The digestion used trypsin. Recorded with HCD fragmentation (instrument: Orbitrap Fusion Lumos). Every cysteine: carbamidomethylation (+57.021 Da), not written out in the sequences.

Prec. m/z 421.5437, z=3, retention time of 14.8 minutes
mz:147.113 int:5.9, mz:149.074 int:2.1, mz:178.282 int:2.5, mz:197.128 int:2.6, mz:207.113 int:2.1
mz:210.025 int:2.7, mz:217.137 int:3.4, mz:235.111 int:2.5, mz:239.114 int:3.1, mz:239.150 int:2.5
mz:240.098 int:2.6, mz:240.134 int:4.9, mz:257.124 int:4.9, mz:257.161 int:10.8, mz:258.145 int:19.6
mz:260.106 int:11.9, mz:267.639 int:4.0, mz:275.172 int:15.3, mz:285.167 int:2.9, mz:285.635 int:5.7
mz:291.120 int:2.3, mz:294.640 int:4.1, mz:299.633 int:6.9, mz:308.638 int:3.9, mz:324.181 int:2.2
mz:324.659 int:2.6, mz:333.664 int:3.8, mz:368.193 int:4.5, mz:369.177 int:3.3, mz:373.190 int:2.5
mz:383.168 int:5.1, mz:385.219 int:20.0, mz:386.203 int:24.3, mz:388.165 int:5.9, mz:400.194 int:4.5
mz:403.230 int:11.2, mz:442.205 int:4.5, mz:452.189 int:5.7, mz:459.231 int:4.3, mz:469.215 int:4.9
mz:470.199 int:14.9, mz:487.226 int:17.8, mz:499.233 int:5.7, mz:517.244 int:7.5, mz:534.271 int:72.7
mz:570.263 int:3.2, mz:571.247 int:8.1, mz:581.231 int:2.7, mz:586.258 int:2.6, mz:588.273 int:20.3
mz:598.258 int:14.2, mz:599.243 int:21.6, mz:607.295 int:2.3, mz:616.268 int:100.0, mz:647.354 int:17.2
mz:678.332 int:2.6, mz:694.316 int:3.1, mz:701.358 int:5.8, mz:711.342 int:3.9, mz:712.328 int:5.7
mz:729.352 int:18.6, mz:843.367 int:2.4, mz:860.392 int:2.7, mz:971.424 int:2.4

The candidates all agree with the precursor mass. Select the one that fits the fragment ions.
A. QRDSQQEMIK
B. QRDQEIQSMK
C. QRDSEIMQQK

(C)
Count of matched b and y ions: 4 for A, 4 for B and 14 for C.

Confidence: very strong
Peak assignments:
mz,ion
147.113,y1
235.111,b4-H2O^2+
257.124,int. QQ
257.161,y2-H2O
258.145,y2-NH3
260.106,int. MQ
267.639,y4^2+
275.172,y2
285.167,b2
299.633,b5-H2O^2+
308.638,b5^2+
324.181,y5^2+
373.190,int. IMQ
383.168,b3-NH3
385.219,y3-H2O
386.203,y3-NH3
388.165,int. MQQ
400.194,b3
403.230,y3
459.231,a4
469.215,b4-H2O
470.199,b4-NH3
487.226,b4
517.244,y4-NH3
534.271,y4
588.273,a5
598.258,b5-H2O
599.243,b5-NH3
616.268,b5
647.354,y5
701.358,a6
711.342,b6-H2O
712.328,b6-NH3
729.352,b6
843.367,b7-NH3
860.392,b7
971.424,b8-NH3